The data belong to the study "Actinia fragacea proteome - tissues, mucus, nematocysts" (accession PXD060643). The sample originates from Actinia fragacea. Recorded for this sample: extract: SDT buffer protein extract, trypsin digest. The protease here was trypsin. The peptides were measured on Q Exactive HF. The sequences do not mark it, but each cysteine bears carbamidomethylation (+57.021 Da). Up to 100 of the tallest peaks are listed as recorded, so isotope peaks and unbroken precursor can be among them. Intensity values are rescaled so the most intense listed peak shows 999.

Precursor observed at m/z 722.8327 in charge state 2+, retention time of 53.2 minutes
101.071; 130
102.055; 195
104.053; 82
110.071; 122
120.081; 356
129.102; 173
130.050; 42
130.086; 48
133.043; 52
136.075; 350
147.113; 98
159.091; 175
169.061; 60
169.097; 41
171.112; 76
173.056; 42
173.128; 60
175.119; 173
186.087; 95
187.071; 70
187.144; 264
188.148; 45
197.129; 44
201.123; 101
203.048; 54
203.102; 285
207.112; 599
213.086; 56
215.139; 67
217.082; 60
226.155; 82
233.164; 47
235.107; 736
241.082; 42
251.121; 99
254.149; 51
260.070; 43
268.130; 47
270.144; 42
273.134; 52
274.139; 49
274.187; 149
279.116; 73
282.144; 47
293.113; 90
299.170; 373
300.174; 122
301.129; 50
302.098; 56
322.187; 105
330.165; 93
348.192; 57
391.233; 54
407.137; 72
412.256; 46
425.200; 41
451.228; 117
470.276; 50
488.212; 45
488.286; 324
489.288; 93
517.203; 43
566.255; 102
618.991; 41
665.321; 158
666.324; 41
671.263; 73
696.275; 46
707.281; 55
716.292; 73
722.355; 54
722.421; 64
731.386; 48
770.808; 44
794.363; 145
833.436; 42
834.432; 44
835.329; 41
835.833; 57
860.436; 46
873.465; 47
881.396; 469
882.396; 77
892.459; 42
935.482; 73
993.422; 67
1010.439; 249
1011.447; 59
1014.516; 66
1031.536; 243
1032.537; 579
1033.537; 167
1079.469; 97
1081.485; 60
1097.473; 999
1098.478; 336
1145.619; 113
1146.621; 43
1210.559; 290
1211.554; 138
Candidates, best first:
  SFISESEVDEFR (prob. 0.99)
Elemental formula: C63H93N15O24
Calculated monoisotopic mass: 1443.6518 Da
Error: -0.7 ppm
Bonds covered: 10 of 11
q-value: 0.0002
Protein: PSME3-interacting protein-like isoform X1 (LOC116296597, A0A6P8HYM3)
Position in protein: 9-20
Precursor neutral mass: 1443.651 Da
Assigned peaks: 175.119: y1 +R, 322.187: y2 +F, 451.228: y3 +E, 566.255: y4 +D, 665.321: y5 +V, 794.363: y6 +E, 881.396: y7 +S, 1010.439: y8 +E, 1097.473: y9 +S, 1210.559: y10 +I, 235.107: b2 +SF, 348.192: b3 +I, 993.422: y8-NH3, 1079.469: y9-H2O, 207.112: a2, 330.165: internal ISE, 102.055: E immonium, 120.081: F immonium, 666.324: y5 isotope, 882.396: y7 isotope, 1011.447: y8 isotope, 1098.478: y9 isotope, 1211.554: y10 isotope
Likely interfering peptide: QGILPTITETDVR (2+), giving 186.087: b2, 274.187: y2, 299.170: b3, 412.256: b4, 833.436: y7, 1031.536: y9